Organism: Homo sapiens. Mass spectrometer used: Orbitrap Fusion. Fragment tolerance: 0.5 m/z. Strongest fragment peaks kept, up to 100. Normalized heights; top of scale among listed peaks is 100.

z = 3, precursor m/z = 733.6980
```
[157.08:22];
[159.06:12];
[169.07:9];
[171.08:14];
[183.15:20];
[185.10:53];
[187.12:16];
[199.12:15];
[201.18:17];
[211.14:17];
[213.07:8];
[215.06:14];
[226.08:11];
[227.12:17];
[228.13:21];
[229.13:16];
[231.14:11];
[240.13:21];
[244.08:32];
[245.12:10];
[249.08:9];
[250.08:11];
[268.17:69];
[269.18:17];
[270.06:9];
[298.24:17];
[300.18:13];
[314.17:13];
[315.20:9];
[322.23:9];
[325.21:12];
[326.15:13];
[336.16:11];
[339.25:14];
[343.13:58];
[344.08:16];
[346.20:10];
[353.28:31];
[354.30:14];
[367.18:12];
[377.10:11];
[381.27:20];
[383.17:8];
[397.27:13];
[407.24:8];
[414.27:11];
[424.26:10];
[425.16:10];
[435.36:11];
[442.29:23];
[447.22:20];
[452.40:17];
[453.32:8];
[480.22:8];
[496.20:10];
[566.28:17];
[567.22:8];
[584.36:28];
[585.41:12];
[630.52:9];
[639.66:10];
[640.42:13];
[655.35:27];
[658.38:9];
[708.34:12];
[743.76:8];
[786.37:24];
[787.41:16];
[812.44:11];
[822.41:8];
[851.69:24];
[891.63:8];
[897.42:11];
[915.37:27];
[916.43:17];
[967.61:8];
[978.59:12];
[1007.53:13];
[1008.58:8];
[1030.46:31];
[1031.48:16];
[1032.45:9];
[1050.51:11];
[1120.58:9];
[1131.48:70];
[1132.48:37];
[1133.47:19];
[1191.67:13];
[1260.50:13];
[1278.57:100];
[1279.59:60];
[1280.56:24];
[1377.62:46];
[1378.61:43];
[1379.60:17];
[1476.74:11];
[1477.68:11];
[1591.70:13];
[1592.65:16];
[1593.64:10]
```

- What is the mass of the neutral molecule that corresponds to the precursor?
  Result 2198.072 Da; calc: (m/z − 1.00728) × 3.

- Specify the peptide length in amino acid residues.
  A total of 19 residues.

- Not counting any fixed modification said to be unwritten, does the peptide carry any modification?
  Yes. What should be reported: a heavy SILAC label on R19.

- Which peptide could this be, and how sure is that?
  GPLLVQDVVFTDEMAHFDR(+10)
Estimated probability: 99%

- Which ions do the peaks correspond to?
  185.10: y1, 300.18: y2, 447.22: y3, 584.36: y4, 655.35: y5, 786.37: y6, 915.37: y7, 1030.46: y8, 1131.48: y9, 1278.57: y10, 1377.62: y11, 1476.74: y12, 1591.70: y13, 268.17: b3, 381.27: b4, 822.41: b8, 897.42: y7-H2O, 240.13: a3, 353.28: a4, 452.40: b9-H2O^2 or a5, 566.28: y9^2 or y4-H2O, 916.43: y7 13C, 1031.48: y8 13C, 1132.48: y9 13C, 1279.59: y10 13C, 1378.61: y11 13C, 1477.68: y12 13C, 1592.65: y13 13C

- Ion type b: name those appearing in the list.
  b3, b4 and b8.

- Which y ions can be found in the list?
  y1, y2, y3, y4, y5, y6, y7, y8, y9, y10, y11, y12 and y13.

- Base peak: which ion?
  The peak at m/z 1278.57 is y10: the last 10 residues (FTDEMAHFDR), charge 1+.

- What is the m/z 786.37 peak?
  Identity of m/z 786.37: y6 - the last 6 residues (MAHFDR), charge 1+.